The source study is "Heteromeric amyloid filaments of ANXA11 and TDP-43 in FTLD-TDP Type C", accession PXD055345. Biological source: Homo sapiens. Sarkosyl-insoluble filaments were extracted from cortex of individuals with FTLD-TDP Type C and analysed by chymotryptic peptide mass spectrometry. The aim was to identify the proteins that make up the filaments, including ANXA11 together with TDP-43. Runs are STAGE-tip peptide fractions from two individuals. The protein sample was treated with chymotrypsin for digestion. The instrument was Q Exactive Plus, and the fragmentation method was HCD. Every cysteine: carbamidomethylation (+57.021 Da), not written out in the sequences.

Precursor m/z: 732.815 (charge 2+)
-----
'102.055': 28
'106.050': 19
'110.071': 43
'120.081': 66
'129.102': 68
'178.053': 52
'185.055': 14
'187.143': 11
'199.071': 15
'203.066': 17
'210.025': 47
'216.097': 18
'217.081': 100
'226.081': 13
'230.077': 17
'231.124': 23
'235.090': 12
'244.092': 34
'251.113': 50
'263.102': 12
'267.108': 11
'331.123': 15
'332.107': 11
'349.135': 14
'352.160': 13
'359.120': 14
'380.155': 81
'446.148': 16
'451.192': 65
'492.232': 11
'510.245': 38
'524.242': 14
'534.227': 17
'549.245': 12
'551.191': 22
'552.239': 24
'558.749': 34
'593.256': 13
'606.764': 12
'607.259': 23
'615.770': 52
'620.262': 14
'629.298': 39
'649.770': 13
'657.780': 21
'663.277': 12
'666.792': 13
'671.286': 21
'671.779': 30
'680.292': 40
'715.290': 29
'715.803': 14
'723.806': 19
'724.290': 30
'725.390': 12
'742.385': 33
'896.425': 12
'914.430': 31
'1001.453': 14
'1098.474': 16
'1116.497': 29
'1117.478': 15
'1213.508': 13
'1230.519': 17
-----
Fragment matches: 102.055 immonium E; 106.050 y1; 110.071 immonium H; 120.081 immonium F; 185.055 int. DS-H2O; 203.066 int. DS; 216.097 int. NE-CO; 217.081 y2-H2O; 226.081 int. NE-H2O; 230.077 int. DN; 235.090 y2; 244.092 int. NE; 263.102 b2; 331.123 y3-H2O; 332.107 y3-NH3; 349.135 y3; 359.120 int. DNE; 446.148 y4-H2O; 492.232 b9-H2O(2+); 510.245 b4-H2O; 551.191 y5; 558.749 b10(2+); 593.256 y11-NH3(2+); 606.764 b11-H2O(2+); 607.259 b11-NH3(2+); 615.770 b11(2+); 629.298 b5; 671.286 b12-H2O(2+); 671.779 b12-NH3(2+); 680.292 b12(2+); 723.806 precursor-H2O(2+); 724.290 precursor-NH3(2+); 742.385 b6; 896.425 b8-H2O; 914.430 b8; 1001.453 b9; 1098.474 b10-H2O; 1116.497 b10; 1213.508 b11-NH3; 1230.519 b11
Proposed peptide: FDKHTLGDSDNES - high
PTMs: none
Calculated mass: 1463.6165 Da
Explained intensity: 61%
Bond coverage: 8 of 12
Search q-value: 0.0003
Species: Homo sapiens
Observed mass: 1463.615 Da
Order not fixed by the main ion series: F1-D2, K3-T5, G7-D8